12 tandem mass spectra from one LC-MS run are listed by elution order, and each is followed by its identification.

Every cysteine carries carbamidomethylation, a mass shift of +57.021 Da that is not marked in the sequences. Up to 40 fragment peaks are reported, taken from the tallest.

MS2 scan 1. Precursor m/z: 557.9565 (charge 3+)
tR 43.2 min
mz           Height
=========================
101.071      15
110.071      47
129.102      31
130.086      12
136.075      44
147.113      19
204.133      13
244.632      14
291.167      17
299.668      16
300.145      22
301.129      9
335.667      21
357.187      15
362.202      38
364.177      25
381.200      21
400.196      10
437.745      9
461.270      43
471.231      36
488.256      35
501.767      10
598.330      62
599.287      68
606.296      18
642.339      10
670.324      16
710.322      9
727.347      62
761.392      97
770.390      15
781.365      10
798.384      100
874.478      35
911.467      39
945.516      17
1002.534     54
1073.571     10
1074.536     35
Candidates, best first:
1. RAENQAGAIYHVASGK, probability 99%
Assignments:
101.071	imm(Q)
110.071	imm(H)
129.102	y1-H2O
130.086	y1-NH3
136.075	imm(Y)
147.113	y1
204.133	y2
291.167	y3
299.668	y6²⁺
300.145	b5²⁺
301.129	internal YH
335.667	b6²⁺
357.187	b3
362.202	y4
364.177	b7²⁺
381.200	y7²⁺
400.196	internal YHV
437.745	y8²⁺
461.270	y5
471.231	b4
501.767	y10²⁺
598.330	y6
599.287	b5
606.296	b11²⁺
670.324	b6
710.322	b7-NH3
727.347	b7
761.392	y7
770.390	a8
781.365	b8-NH3
798.384	b8
874.478	y8
911.467	b9
945.516	y9
1002.534	y10
1073.571	y11
1074.536	b10

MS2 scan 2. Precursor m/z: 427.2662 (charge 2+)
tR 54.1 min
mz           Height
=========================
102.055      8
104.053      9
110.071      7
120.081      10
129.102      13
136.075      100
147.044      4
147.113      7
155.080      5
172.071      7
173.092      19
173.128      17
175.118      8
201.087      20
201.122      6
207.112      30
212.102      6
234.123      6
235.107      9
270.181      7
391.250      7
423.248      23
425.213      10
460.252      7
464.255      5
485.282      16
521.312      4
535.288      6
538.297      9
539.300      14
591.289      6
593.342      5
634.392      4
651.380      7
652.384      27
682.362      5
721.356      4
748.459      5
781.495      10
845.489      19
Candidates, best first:
1. GVIVPAAAR, probability 90%
Assignments:
129.102	a2
175.118	y1
270.181	b3
485.282	y5

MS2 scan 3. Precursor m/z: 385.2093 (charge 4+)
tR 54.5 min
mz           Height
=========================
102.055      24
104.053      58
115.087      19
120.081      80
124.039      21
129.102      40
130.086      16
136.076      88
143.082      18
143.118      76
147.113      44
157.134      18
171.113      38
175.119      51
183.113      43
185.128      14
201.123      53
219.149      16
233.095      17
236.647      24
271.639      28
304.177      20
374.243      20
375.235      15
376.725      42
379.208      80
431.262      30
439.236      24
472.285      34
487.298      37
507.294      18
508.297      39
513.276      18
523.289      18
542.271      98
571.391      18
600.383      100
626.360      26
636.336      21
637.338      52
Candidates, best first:
1. FRPPHLEETGGGIK, probability 90%
Assignments:
102.055	imm(E)
120.081	imm(F)
129.102	y1-H2O
130.086	y1-NH3
147.113	y1
304.177	b2
374.243	y4
431.262	y5
439.236	b7²⁺
513.276	p³⁺

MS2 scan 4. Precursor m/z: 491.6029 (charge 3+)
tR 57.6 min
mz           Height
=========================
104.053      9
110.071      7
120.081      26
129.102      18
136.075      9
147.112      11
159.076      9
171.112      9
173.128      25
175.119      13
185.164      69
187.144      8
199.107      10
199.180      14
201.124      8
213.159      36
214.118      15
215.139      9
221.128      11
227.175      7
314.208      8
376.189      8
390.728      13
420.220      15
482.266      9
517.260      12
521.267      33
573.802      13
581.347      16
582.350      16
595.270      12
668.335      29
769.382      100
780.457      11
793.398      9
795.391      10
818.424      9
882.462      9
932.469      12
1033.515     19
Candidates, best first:
1. GGVILTNDEDLAKK, probability 90%
Assignments:
129.102	y1-H2O
147.112	y1
214.118	b3
517.260	y9²⁺
573.802	y10²⁺
818.424	y7
932.469	y8
1033.515	y9

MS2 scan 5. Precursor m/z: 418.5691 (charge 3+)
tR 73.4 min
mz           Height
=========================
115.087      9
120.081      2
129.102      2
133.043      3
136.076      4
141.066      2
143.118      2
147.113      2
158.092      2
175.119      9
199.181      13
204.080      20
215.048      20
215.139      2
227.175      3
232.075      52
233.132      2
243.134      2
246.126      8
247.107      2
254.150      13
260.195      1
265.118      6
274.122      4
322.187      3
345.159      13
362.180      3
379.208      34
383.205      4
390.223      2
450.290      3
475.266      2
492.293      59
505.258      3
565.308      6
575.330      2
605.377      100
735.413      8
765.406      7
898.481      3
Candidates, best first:
1. LIEYGIDFKR, probability 90%
Assignments:
120.081	imm(F)
136.076	imm(Y)
158.092	y1-NH3
175.119	y1
199.181	a2
227.175	b2
505.258	y8-H2O²⁺
565.308	y4
735.413	y6
898.481	y7
Likely interfering peptide: ACLLGFR [z=2] - b2 232.075, y2 322.187, b3 345.159, y3 379.208, y4 492.293, y5 605.377, y6 765.406

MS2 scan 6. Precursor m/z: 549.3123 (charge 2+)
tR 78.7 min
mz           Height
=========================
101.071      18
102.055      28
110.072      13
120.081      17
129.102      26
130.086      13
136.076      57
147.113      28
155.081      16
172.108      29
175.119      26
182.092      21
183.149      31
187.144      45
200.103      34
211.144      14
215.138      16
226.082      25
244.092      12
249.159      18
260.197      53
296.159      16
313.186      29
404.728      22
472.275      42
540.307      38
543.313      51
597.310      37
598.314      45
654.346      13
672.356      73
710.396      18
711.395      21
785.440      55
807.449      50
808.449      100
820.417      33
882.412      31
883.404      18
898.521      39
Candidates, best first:
1. QALLEAPDLK, probability 99%
Assignments:
101.071	a1
102.055	imm(E)
129.102	y1-H2O
130.086	y1-NH3
147.113	y1
172.108	a2
182.092	b2-H2O
200.103	b2
260.197	y2
296.159	b3-NH3
313.186	b3
472.275	y4
540.307	p-H2O²⁺
543.313	y5
654.346	y6-H2O
672.356	y6
785.440	y7
820.417	b8-H2O
898.521	y8

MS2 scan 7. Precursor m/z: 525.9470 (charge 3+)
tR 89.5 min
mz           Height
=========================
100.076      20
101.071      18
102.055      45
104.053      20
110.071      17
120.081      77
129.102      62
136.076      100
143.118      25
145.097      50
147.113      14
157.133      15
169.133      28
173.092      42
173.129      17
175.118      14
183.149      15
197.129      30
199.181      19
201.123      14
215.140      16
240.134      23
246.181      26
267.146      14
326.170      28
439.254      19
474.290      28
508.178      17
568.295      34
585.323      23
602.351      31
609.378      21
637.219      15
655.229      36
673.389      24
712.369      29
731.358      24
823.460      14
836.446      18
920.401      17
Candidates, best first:
1. ATPVELEYAQVEKV, probability 90%
Assignments:
100.076	y1-H2O
101.071	imm(Q)
102.055	imm(E)
136.076	imm(Y)
145.097	a2
173.092	b2
246.181	y2
326.170	internal PVE
439.254	internal PVEL
474.290	y4
568.295	internal PVELE
585.323	y5-NH3
602.351	y5
673.389	y6
731.358	internal PVELEY
836.446	y7

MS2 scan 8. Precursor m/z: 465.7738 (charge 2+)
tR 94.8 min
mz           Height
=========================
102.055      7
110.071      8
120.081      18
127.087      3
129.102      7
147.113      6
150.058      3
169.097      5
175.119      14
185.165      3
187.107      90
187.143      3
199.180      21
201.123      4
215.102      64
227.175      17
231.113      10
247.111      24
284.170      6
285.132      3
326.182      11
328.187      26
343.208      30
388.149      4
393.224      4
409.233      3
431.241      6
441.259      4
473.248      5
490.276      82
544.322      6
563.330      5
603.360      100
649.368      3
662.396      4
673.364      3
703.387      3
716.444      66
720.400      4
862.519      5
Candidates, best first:
1. DVILFPAR, probability 99%
Assignments:
120.081	imm(F)
169.097	internal PA
175.119	y1
187.107	a2
199.180	internal IL-CO
215.102	b2
227.175	internal IL
326.182	y3-NH3
328.187	b3
343.208	y3
473.248	y4-NH3
490.276	y4
603.360	y5
716.444	y6
Likely interfering peptide: LGNIHSIVGIFAR [z=3] - y3 393.224, y5 563.330, y6 662.396, y8 862.519

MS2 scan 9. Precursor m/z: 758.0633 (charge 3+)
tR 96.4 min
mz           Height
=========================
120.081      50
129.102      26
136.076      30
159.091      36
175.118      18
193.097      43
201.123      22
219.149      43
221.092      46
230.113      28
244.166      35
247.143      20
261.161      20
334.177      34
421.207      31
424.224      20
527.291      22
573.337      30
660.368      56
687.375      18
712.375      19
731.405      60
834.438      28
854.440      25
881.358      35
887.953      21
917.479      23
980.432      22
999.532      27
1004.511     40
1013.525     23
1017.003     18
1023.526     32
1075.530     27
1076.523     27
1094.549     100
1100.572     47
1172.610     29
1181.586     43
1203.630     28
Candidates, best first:
1. FVPAREDLATPASWASPISTR, probability 90%
Assignments:
120.081	imm(F)
159.091	imm(W)
175.118	y1
219.149	a2
247.143	b2
573.337	y5
660.368	y6
731.405	y7
917.479	y8
999.532	b9
1004.511	y9
1013.525	y19²⁺
1100.572	b10
1172.610	y11
Likely interfering peptide: GYLSPYFVTNPEK [z=2] - b2 221.092, b3 334.177, b4 421.207, y7 834.438, y9 1094.549, y10 1181.586

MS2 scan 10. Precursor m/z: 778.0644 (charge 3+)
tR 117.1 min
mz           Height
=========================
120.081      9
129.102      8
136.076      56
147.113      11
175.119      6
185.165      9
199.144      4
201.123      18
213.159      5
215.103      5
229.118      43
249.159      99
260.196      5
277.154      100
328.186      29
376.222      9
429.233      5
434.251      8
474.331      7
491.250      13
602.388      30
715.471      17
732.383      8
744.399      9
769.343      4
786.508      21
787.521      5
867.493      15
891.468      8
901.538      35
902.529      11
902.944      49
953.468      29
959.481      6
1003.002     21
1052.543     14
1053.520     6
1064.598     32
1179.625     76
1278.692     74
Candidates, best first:
1. VEVVTPEDYVGDVIGDLNSRR, probability 90%
Assignments:
136.076	imm(Y)
175.119	y1
201.123	a2
229.118	b2
328.186	b3
429.233	internal EVVT
732.383	y13²⁺
902.944	y16²⁺
953.468	y17²⁺
1003.002	y18²⁺
1052.543	y19²⁺
Likely interfering peptide: YLVDYDAIGATLIK [z=2] - y1 147.113, y2 260.196, b2 277.154, b3 376.222, y4 474.331, b4 491.250, y6 602.388, y7 715.471, b6 769.343, y8 786.508, y9 901.538, y10 1064.598, y11 1179.625, y12 1278.692

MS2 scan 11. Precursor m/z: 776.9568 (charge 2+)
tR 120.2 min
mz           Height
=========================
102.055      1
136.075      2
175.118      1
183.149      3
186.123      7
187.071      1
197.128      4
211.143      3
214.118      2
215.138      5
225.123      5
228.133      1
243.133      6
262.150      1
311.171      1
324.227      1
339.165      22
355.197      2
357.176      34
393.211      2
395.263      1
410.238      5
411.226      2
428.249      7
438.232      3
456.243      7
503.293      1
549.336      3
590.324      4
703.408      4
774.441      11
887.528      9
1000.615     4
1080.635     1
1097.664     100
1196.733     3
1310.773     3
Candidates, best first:
1. ELNVPIIALSQLSR, probability 99%
Assignments:
102.055	a1
175.118	y1
183.149	internal PI-CO
186.123	internal NV-CO
197.128	internal VP
211.143	internal PI
214.118	internal NV
215.138	a2
225.123	b2-H2O
228.133	internal LN
243.133	b2
262.150	y2
311.171	internal NVP
324.227	internal PII
339.165	b3-H2O
357.176	b3
395.263	internal PIIA
428.249	a4
438.232	b4-H2O
456.243	b4
503.293	y4
549.336	y10²⁺
590.324	y5
703.408	y6
774.441	y7
887.528	y8
1000.615	y9
1080.635	y10-NH3
1097.664	y10
1196.733	y11
1310.773	y12

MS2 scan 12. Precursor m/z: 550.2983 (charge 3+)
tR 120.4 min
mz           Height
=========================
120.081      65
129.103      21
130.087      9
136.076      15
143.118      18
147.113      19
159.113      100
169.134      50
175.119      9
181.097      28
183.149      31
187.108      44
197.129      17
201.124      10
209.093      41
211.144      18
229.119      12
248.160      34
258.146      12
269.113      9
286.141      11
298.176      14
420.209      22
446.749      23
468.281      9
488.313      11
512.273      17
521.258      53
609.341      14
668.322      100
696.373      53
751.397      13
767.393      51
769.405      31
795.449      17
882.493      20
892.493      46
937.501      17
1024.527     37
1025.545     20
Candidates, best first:
1. SVLDPISGLVFTGDTK, probability 99%
Assignments:
120.081	imm(F)
129.103	y1-H2O
130.087	y1-NH3
147.113	y1
159.113	a2
183.149	internal PI-CO
187.108	b2
201.124	internal IS
211.144	internal PI
229.119	internal LD
248.160	y2
258.146	internal ISG
298.176	internal PIS
420.209	y4
468.281	internal PISGL
512.273	b5
521.258	y5
668.322	y6
751.397	b8-H2O
767.393	y7
769.405	b8
882.493	b9
937.501	y9
1024.527	y10

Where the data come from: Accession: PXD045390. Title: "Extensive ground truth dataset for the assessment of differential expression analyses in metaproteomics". FASP (pure cultures, matrix 1) or S-Trap (matrices 2, 3) lysis and tryptic digestion, C18 desalting; peptides mixed at defined ratios; 1 µg on 75 cm C18 nanoLC, 140 min gradient, Orbitrap Exploris 480 DDA top15. Proteins were digested with trypsin. Spectra were recorded on Orbitrap Exploris 480 using HCD fragmentation.